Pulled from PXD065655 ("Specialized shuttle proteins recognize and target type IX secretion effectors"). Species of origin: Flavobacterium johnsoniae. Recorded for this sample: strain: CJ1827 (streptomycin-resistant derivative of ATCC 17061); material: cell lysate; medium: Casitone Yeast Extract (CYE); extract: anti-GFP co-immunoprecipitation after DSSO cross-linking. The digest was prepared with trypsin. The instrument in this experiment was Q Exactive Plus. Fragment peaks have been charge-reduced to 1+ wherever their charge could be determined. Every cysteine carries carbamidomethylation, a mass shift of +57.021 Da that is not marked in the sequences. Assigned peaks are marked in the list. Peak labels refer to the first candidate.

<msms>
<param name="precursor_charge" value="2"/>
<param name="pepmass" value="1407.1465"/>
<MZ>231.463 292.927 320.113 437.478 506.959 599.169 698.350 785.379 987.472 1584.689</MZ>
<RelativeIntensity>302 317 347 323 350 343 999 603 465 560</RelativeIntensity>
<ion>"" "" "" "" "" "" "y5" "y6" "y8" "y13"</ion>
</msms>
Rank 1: EVVGINPDEYIEM(ox)SSFTTSPYYQK (tentative)
Measured neutral mass: 2812.278 Da